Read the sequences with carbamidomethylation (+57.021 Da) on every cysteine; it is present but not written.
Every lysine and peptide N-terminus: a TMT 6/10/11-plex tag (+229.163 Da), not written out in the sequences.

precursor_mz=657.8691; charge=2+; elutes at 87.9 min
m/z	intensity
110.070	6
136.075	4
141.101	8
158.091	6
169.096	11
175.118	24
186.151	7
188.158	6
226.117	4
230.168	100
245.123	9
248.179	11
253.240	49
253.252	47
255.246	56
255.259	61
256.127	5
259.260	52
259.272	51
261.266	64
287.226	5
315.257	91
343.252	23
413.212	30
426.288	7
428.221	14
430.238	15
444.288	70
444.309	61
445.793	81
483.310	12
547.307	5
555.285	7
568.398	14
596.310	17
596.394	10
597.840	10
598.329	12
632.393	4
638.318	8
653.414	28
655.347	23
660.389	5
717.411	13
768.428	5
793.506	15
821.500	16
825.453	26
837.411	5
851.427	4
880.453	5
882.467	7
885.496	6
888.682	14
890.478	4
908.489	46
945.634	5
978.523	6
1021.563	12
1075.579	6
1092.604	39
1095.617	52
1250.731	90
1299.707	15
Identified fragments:
158.091: y1-NH3
175.118: y1
230.168: whole tag
245.123: y2-NH3
315.257: a1
343.252: b1
413.212: y4-NH3
426.288: b2-CH4SO
430.238: y4
483.310: b3-CH4SO
547.307: b3
596.394: b4-CH4SO
598.329: y6
632.393: a4
638.318: y7-NH3
653.414: b5-CH4SO
655.347: y7
660.389: b4
717.411: b5
768.428: y8
821.500: b7-CH4SO
825.453: y9
885.496: b7
908.489: y10-CH4SO
Suggested sequence: IM(ox)GIGPAPASR
How sure: 99%
Modified residues: oxidation on M2 | Elemental formula: C54[13C]4H100N15[15N]O16S | Share of listed intensity explained: 34% | Bonds covered: 7 of 10 | Measured neutral mass: 1313.724 Da | Residues the ladder does not order: P6-A7, P8-S10

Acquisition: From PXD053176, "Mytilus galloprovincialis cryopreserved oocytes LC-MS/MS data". Taxon: Mytilus galloprovincialis. Recorded for this sample: material: oocytes; multiplexed conditions: seawater control, DMSO 1.5 M, ethylene glycol 1.5 M, each cryoprotectant with flash freezing or monitored slow freezing; fraction: 7. Protein cleavage by trypsin. Measured on LTQ Orbitrap Elite.